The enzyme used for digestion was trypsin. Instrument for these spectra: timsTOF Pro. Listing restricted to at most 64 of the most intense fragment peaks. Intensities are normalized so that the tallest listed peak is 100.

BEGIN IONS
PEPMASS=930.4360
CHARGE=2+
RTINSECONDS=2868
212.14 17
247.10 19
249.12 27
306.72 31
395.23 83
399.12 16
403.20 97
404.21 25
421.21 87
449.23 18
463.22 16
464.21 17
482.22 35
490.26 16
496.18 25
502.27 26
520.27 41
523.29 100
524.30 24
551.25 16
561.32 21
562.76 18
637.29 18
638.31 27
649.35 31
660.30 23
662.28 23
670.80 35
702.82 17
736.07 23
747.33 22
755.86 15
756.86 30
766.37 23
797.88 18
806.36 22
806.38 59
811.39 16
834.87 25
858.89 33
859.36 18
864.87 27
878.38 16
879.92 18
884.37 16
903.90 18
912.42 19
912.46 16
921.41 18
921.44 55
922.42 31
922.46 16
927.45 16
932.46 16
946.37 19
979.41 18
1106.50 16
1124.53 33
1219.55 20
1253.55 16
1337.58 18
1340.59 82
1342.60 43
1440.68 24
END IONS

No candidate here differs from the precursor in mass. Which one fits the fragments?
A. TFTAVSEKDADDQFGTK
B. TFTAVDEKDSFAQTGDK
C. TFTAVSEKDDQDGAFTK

C fits best. The number of matched b and y ions is 11 for A, 10 for B and 16 for C.

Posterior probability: 0.99
Marked peaks: 249.12: b2; 395.23: y3; 403.20: b4-H2O; 421.21: b4; 449.23: y4-NH3; 502.27: b5-H2O; 520.27: b5; 523.29: y5; 562.76: y10^2+; 638.31: y6; 660.30: b12-H2O^2+; 662.28: y12-NH3^2+; 670.80: y12^2+; 747.33: y14-NH3^2+; 755.86: y14^2+; 766.37: y7; 797.88: y15-NH3^2+; 806.38: y15^2+; 879.92: y16^2+; 921.44: parent-H2O^2+; 979.41: y9-NH3; 1106.50: y10-H2O; 1124.53: y10; 1253.55: y11; 1337.58: b12; 1340.59: y12